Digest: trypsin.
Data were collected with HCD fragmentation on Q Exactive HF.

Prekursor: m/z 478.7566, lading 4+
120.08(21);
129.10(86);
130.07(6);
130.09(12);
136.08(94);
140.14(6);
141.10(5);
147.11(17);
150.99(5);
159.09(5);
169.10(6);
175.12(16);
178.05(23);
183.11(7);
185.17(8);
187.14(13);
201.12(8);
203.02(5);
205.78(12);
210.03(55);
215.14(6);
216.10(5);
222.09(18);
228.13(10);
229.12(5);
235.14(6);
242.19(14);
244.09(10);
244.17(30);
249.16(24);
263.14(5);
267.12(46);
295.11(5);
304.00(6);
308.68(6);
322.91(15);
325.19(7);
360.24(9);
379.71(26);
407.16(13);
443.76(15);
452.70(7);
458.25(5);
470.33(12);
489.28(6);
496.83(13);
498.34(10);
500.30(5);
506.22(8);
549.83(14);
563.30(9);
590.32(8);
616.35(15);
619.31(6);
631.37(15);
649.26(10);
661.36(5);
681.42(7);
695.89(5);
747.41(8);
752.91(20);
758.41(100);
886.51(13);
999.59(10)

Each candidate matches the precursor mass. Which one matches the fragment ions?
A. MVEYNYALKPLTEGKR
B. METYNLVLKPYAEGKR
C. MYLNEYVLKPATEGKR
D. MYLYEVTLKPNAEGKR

Option C.

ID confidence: 99%
What each peak is: {"136.08": "Y immonium", "141.10": "internal PA-CO", "169.10": "internal PA", "175.12": "y1", "216.10": "internal NE-CO", "228.13": "internal LN", "235.14": "internal YV-CO", "242.19": "internal LK", "244.09": "internal NE", "263.14": "internal YV", "267.12": "a2", "295.11": "b2", "360.24": "y3", "379.71": "y7++", "407.16": "internal NEY", "443.76": "y8++", "489.28": "y4", "500.30": "y9++", "506.22": "internal NEYV", "549.83": "y10++", "590.32": "y5", "631.37": "y11++", "661.36": "y6", "695.89": "y12++", "752.91": "y13++", "758.41": "y7", "886.51": "y8", "999.59": "y9"}